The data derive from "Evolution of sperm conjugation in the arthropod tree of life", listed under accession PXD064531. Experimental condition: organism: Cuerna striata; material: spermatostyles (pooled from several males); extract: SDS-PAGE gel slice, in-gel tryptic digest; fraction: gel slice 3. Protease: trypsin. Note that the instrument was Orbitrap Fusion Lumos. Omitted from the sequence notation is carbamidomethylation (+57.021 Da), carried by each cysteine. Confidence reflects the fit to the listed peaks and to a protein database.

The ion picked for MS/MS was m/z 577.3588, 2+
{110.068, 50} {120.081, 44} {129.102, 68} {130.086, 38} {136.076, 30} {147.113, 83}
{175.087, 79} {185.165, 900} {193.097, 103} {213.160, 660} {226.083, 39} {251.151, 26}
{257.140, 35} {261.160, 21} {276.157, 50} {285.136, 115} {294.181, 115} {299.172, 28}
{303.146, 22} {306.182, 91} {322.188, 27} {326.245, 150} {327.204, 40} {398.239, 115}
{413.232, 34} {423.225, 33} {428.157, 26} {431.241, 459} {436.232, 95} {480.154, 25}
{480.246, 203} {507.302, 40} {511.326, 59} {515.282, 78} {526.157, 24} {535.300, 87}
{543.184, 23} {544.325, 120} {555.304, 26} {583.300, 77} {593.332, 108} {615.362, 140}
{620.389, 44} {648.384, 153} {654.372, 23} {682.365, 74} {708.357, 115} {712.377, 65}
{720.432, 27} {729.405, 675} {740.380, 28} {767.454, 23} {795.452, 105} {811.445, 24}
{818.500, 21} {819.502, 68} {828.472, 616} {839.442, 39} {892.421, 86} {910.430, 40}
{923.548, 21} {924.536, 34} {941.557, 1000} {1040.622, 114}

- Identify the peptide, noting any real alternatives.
  LVLVNAIHFK
Chance of being right: 99%
Other contenders: none

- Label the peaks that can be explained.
  147.113 (y1), 294.181 (y2), 431.241 (y3), 544.325 (y4), 615.362 (y5), 729.405 (y6), 828.472 (y7), 941.557 (y8), 1040.622 (y9), 213.160 (b2), 326.245 (b3), 129.102 (y1-18), 130.086 (y1-17), 413.232 (y3-18), 712.377 (y6-17), 811.445 (y7-17), 924.536 (y8-17), 185.165 (a2), 251.151 (internal IH), 257.140 (internal HF-28), 285.136 (internal HF), 299.172 (internal NAI), 322.188 (internal AIH), 327.204 (internal LVN), 398.239 (internal LVNA), 436.232 (internal NAIH), 120.081 (Imm-F)

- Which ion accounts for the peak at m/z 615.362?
  The peak at m/z 615.362 comes from y5, that is, the last 5 residues (AIHFK), charge 1+.

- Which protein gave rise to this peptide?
  Serpin domain-containing protein (g.33795, A0A1B6FEJ6, Cuerna arida), residues 207 to 216 (other genes whose proteins hold it: 1).